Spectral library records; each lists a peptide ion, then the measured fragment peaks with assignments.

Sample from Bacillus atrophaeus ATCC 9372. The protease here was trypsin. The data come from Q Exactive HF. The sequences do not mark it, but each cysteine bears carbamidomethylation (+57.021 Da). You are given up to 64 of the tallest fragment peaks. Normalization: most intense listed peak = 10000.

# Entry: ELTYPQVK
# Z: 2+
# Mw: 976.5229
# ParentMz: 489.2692
70.066=1550 "Imm-P";72.081=2155 "Imm-V";74.060=1948 "Imm-T";84.045=1057 "Imm-E-H2O"
84.081=1127 "Imm-K-NH3";86.097=5640 "Imm-L/I";91.843=262;91.851=267
102.055=898 "a1+";104.053=427;110.071=606;115.087=326
123.603=339;129.066=610;129.102=1536 "y1-H2O+";130.086=709 "y1-NH3+"
136.076=7158 "Imm-Y";140.012=266;141.102=425;143.118=584
147.112=1256 "y1+";155.118=695;171.112=332;175.119=1464
185.165=862;197.128=1548;200.139=992;213.160=334
215.139=4568 "a2+";225.123=991 "b2-H2O+";226.119=3552 "internal PQ";237.123=2194 "internal TY-CO"
243.134=863 "b2+";246.180=1250 "y2+";265.120=534 "internal TY";272.172=804
280.165=306;286.152=406;299.137=484;308.162=562
325.186=1879 "internal PQV";326.171=1359 "b3-H2O+";374.237=440 "y3+";409.167=321
418.682=359;418.998=813;428.190=321;434.199=351
434.694=387;436.253=450;437.197=426;443.227=1741
457.704=697;458.200=465;466.710=1039;471.292=10000 "y4+"
479.717=401;519.800=333;520.304=439;634.354=1768 "y5+"
735.401=1658 "y6+";767.390=396
//
Confidence: 0.99

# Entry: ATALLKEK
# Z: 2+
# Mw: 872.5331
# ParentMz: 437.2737
72.081=1835;74.060=1281 "Imm-T";83.061=981;84.046=366 "Imm-E-H2O"
84.081=2070 "Imm-K-NH3";86.097=2844 "Imm-L/I";98.984=1068;100.076=4321
106.087=526;110.060=846;110.071=413;120.081=1370
120.090=439;127.087=2205;129.102=5732 "y1-H2O+";130.086=1370 "y1-NH3+"
145.097=10000 "a2+";147.113=1970 "y1+";155.081=4407 "b2-H2O+";157.133=1495 "internal AL-CO"
173.077=531;173.092=7837 "b2+";181.096=872;185.128=1041 "internal AL"
210.951=398;219.149=1203;226.118=5552 "b3-H2O+";240.133=1137
242.185=1438 "internal LK";244.128=924 "b3+";258.144=1259 "y2-H2O+";276.155=1908 "y2+"
283.098=370;286.176=648 "internal TAL";298.213=690 "internal ALL";303.036=494
308.894=401;315.713=804 "y5++";329.218=714 "a4+";351.230=2632 "y6++"
355.270=485 "internal LLK";357.213=613 "b4+";388.736=1536;392.748=591 "y7-H2O++"
401.755=3879 "y7++";404.249=3184 "y3+";406.746=991;426.303=413
428.266=826 "parent-H2O++";444.281=941;481.000=438;484.309=592 "internal LLKE"
499.325=533 "y4-H2O+";517.334=5898 "y4+";555.351=745;629.399=1159
630.417=3604 "y5+";701.457=4023 "y6+";702.452=1650
//
Confidence: 0.99